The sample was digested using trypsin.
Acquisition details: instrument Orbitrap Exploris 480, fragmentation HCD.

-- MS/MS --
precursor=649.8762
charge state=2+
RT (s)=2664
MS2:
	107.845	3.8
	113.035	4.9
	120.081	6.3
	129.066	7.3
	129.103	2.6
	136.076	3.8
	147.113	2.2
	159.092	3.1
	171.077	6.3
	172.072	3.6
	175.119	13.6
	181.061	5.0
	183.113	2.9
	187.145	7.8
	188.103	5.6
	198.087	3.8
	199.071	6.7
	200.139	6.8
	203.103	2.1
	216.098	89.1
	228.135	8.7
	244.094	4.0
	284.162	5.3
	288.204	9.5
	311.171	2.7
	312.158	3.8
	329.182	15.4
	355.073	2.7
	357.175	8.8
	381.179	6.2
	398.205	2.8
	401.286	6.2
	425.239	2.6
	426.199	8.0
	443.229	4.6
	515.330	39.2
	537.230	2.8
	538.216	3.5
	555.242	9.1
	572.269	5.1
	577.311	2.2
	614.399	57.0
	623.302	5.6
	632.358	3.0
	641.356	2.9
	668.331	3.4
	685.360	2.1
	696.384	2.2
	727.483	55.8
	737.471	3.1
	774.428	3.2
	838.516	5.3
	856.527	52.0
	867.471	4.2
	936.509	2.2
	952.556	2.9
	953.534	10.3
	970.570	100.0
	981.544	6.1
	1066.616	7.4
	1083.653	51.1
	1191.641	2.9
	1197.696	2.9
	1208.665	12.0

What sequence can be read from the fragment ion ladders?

In neutral form, the 2+ precursor at m/z 649.8762 has a mass of 1297.738 Da.

Start at 19.018 (water plus a proton) and follow the y series from the C-terminus:
y1 175.119: +156.101 = R
y2 288.204: +113.085 = L/I
y3 401.286: +113.082 = L/I
y4 515.330: +114.044 = N
y5 614.399: +99.069 = V
y6 727.483: +113.084 = L/I
y7 856.527: +129.044 = E
y8 970.570: +114.043 = N
y9 1083.653: +113.083 = L/I
y10 1197.696: +114.043 = N
Between the last y ion and the whole peptide (MH+): 101.05 = T

b ladder from the N-terminus, baseline proton = 1.007:
b2 216.098: +215.091 = possibly N + T, or Q + S
b3 329.182: +113.084 = L/I
b4 443.229: +114.047 = N
b5 572.269: +129.040 = E

Peptide: TNLNELVNLLR | calculated mass: 1297.735 Da. Telling L from I takes more than these masses.

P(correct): 99%
Fragment ions: 175.119 is y1; 188.103 is a2; 198.087 is b2-H2O; 199.071 is b2-NH3; 200.139 is int NL-CO; 216.098 is b2; 228.135 is int NL; 244.094 is int NE; 288.204 is y2; 311.171 is b3-H2O; 312.158 is b3-NH3; 329.182 is b3; 357.175 is int LNE; 401.286 is y3; 426.199 is b4-NH3; 443.229 is b4; 515.330 is y4; 555.242 is b5-NH3; 572.269 is b5; 614.399 is y5; 641.356 is precursor-NH3++; 668.331 is b6-NH3; 727.483 is y6; 838.516 is y7-H2O; 856.527 is y7; 952.556 is y8-H2O; 953.534 is y8-NH3; 970.570 is y8; 1083.653 is y9; 1197.696 is y10